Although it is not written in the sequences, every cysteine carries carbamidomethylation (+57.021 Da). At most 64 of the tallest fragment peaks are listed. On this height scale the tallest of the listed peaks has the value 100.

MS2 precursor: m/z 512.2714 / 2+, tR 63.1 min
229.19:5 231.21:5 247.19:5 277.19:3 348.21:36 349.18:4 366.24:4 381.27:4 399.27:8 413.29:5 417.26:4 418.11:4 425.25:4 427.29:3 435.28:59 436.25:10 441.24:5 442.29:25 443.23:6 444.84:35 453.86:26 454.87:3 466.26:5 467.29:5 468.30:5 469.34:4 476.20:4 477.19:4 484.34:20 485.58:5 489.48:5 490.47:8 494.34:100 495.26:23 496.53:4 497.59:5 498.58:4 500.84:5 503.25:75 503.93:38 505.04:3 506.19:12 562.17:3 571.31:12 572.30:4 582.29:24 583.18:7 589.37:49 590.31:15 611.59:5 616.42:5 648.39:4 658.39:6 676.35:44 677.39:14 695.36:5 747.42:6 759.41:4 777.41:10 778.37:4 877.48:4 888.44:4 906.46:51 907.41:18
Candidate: QSILFSTEV
Certainty: confident, 99%
Modified residues: none
Precursor error: -0.2 ppm
Explained intensity: 55%
Protein: Breakpoint cluster region protein (Bcr, Q6PAJ1)
Location: 1262-1270
Species: Mus musculus
Measured neutral mass: 1022.528 Da
Residues whose order the peaks leave open: Q1-I3
Ion assignments:
229.19 5 y2-18
231.21 5 ?
247.19 5 y2
277.19 3 ?
348.21 36 y3
349.18 4 ?
366.24 4 ?
381.27 4 ?
399.27 8 ?
413.29 5 ?
417.26 4 y4-18
418.11 4 ?
425.25 4 b4-17
427.29 3 ?
435.28 59 y4
436.25 10 y4 isotope
441.24 5 ?
442.29 25 b4
443.23 6 b4 isotope
444.84 35 ?
453.86 26 ?
454.87 3 ?
466.26 5 ?
467.29 5 ?
468.30 5 ?
469.34 4 ?
476.20 4 ?
477.19 4 ?
484.34 20 ?
485.58 5 ?
489.48 5 ?
490.47 8 ?
494.34 100 ?
495.26 23 ?
496.53 4 ?
497.59 5 ?
498.58 4 ?
500.84 5 ?
503.25 75 precursor-18^2+
503.93 38 ?
505.04 3 ?
506.19 12 ?
562.17 3 ?
571.31 12 b5-18
572.30 4 ?
582.29 24 y5
583.18 7 y5 isotope
589.37 49 b5
590.31 15 b5 isotope
611.59 5 ?
616.42 5 ?
648.39 4 a6
658.39 6 b6-18
676.35 44 b6
677.39 14 ?
695.36 5 y6
747.42 6 ?
759.41 4 b7-18
777.41 10 b7
778.37 4 b7 isotope
877.48 4 y8-18
888.44 4 b8-18
906.46 51 b8
907.41 18 b8 isotope

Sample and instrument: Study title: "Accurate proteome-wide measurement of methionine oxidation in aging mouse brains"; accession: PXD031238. Source organism: Mus musculus. Cortex lysed in SDS/TEAB, oxidized with 18O or 16O H2O2, reduced, alkylated, S-trap trypsin digest; light/heavy titration mixes, high-pH C18 spin fractionation; nanoLC C18 on Orbitrap Fusion Lumos, DDA with ion-trap CID MS2. The digestion used trypsin. Recorded with CID fragmentation (instrument: Orbitrap Fusion Lumos). Fragment m/z values are accurate only to about 0.5.